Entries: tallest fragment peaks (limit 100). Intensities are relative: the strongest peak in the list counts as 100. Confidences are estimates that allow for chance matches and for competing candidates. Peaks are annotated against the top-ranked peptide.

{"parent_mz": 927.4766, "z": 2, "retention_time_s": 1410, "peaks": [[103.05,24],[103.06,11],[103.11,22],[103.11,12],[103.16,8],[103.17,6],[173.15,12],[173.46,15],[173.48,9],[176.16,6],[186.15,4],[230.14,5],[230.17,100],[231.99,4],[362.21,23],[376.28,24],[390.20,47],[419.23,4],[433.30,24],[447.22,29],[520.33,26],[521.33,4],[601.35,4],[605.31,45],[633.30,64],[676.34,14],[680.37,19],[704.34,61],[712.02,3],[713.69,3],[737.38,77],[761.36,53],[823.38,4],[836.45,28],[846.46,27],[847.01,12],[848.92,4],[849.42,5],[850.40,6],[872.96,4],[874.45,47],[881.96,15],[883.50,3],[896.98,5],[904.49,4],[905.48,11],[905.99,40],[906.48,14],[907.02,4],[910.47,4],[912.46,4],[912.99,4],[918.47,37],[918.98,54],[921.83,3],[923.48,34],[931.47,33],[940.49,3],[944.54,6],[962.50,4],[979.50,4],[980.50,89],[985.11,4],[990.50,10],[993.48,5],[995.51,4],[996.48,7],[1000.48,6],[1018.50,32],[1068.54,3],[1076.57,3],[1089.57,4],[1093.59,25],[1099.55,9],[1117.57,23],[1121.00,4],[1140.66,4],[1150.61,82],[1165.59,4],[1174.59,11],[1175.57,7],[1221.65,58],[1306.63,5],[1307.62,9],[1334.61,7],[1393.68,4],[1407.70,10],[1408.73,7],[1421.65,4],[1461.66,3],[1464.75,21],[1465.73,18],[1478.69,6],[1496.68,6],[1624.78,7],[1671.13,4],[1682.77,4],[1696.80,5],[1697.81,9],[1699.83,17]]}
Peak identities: 376.28: y1, 433.30: y2, 520.33: y3, 680.37: y4, 737.38: y5, 836.45: y6, 923.48: y7, 980.50: y8, 1093.59: y9, 1150.61: y10, 1221.65: y11, 1464.75: y13, 390.20: b1, 447.22: b2, 633.30: b3, 704.34: b4, 761.36: b5, 874.45: b6, 931.47: b7, 1018.50: b8, 1117.57: b9, 1174.59: b10, 1421.65: b12, 1478.69: b13, 905.48: y7-H2O, 962.50: y8-H2O, 1076.57: y9-NH3, 1000.48: b8-H2O, 1099.55: b9-H2O, 362.21: a1, 419.23: a2, 605.31: a3, 676.34: a4, 990.50: a8, 1089.57: a9, 918.47: parent-H2O++, 230.17: whole tag, 918.98: parent-H2O++ M+1
Candidates:
1. (+229.16)-C(+57.02)GWAGLGSVGC(+57.02)SGK(+229.16) | confident, 99%
Modifications: a TMT 6/10/11-plex tag on the N-terminus, carbamidomethylation on C1, carbamidomethylation on C11 and a TMT 6/10/11-plex tag on K14; Formula: C73[13C]8H130N20[15N]2O23S2; Calculated monoisotopic mass: 1852.9330 Da; Precursor error: +3.1 ppm; Explained intensity: 72%; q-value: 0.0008; Source protein: Peptidase M11 gametolysin domain-containing protein (CHLRE_09g396772v5, A0A2K3DEM9); Order taken from the database: none

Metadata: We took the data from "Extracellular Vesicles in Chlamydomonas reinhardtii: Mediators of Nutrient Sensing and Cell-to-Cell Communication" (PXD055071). organism=Chlamydomonas reinhardtii. Conditions of this sample: material: extracellular vesicles from culture medium. Protease: trypsin. Acquisition: HCD on Orbitrap Fusion.